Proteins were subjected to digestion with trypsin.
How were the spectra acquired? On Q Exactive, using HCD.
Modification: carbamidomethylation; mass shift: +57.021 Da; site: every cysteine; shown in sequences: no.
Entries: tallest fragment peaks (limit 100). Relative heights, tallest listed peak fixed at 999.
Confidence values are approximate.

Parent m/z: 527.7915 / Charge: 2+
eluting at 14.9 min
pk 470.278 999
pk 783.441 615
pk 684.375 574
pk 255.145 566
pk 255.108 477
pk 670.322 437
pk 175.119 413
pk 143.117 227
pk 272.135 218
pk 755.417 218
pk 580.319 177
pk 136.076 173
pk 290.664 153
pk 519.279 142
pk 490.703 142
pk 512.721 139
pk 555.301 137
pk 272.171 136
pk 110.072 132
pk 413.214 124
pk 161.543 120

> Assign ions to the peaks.
175.119 -> y1; 255.108 -> b2-NH3; 255.145 -> y2-NH3; 272.135 -> b2; 272.171 -> y2; 413.214 -> internal-GQNL; 470.278 -> y8^2; 519.279 -> p-NH3^2; 670.322 -> b6; 684.375 -> y6; 783.441 -> y7

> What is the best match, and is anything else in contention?
DRVGQNLPR (confidence 99%)

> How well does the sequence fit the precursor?
That is an error of +0.5 ppm, since the calculated m/z is 527.7912.

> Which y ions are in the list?
y1, y2, y6, y7 and y8.

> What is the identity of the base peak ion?
Ion: y8^2. m/z: 470.278. Corresponds to the last 8 residues (RVGQNLPR), charge 2+.

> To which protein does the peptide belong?
Protein AAR2 homolog (AAR2, Q9Y312), residues 172 to 180.